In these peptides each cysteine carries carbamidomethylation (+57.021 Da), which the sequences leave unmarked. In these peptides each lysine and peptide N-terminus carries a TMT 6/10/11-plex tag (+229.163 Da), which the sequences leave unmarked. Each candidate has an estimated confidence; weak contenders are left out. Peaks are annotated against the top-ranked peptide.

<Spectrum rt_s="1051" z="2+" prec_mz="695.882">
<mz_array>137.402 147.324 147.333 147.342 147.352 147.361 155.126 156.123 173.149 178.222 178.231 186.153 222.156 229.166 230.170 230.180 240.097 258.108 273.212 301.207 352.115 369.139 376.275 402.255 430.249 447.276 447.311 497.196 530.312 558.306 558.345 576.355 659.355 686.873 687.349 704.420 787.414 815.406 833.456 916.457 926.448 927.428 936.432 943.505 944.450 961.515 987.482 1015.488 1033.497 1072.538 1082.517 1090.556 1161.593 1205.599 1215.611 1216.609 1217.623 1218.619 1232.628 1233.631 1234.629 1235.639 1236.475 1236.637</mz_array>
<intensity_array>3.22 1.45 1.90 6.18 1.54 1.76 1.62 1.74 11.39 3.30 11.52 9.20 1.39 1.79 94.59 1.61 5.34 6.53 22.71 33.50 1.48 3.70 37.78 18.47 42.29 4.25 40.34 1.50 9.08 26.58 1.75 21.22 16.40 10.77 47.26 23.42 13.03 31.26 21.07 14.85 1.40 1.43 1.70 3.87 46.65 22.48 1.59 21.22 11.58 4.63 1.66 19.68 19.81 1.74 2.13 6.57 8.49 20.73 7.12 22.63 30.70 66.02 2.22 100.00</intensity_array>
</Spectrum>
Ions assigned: 376.275 y1 | 447.311 y2 | 576.355 y3 | 833.456 y5 | 961.515 y6 | 1090.556 y7 | 301.207 b1 | 430.249 b2 | 558.306 b3 | 687.349 b4 | 815.406 b5 | 944.450 b6 | 1015.488 b7 | 558.345 y3-H2O | 943.505 y6-H2O | 1072.538 y7-H2O | 926.448 b6-H2O | 927.428 b6-NH3 | 273.212 a1 | 402.255 a2 | 530.312 a3 | 659.355 a4 | 787.414 a5 | 916.457 a6 | 686.873 precursor-H2O++ | 240.097 EQ-H2O internal | 258.108 EQ internal | 230.170 tag ion
Peptide call: AEQEQEAK
Estimated confidence: 99%
Alternatives: n/a
PTMs: only the fixed ones
Chemical formula: C53[13C]8H101N13[15N]2O21
Monoisotopic mass: 1389.7506 Da
Bonds covered: 7 of 7
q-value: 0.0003
Protein: Ran-binding protein 3 (Ranbp3, A0A8I5ZVI9)
Species: Rattus norvegicus
Measured neutral mass: 1389.749 Da

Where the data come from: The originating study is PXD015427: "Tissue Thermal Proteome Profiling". Species sampled: Rattus norvegicus. The protease here was trypsin. For these measurements the instrument was Q Exactive and fragmentation was done by HCD.